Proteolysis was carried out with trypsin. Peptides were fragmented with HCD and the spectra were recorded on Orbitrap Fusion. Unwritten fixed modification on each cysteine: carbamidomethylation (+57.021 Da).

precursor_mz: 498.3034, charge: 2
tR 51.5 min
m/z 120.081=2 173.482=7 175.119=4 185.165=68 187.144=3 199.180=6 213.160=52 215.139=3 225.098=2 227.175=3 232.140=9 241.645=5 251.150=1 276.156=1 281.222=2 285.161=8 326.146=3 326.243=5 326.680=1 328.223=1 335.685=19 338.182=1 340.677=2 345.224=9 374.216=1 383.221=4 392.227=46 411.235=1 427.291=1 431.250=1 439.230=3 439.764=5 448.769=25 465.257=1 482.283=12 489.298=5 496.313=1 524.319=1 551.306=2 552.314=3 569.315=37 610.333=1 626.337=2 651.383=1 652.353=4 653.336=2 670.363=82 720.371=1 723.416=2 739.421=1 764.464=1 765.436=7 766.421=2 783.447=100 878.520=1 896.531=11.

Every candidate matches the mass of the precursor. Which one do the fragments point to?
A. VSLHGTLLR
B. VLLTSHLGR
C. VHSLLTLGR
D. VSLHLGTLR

Answer: B
Tally of matched b and y ions: 3 for A, 18 for B, 7 for C and 3 for D.

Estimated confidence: secure
Assigned peaks: {"783.447": "y7", "670.363": "y6", "185.165": "a2", "213.160": "b2", "392.227": "y7^2", "569.315": "y5", "448.769": "y8^2", "335.685": "y6^2", "482.283": "y4", "896.531": "y8", "345.224": "y3", "232.140": "y2", "285.161": "y5^2", "765.436": "y7-18", "199.180": "int. LL-28", "439.764": "y8-18^2", "489.298": "prec-18^2", "326.243": "b3", "241.645": "y4^2", "383.221": "y7-18^2", "175.119": "y1", "652.353": "y6-18", "215.139": "int. LT", "227.175": "int. LL", "439.230": "int. LTSH", "326.146": "int. TSH", "187.144": "int. LT-28", "551.306": "y5-18", "653.336": "y6-17", "225.098": "int. SH", "766.421": "y7-17", "427.291": "b4", "338.182": "int. SHL", "465.257": "y4-17", "251.150": "int. HL", "328.223": "int. LLT", "651.383": "b6", "326.680": "y6-18^2", "496.313": "b5-18", "764.464": "b7", "878.520": "y8-18", "276.156": "y5-18^2"}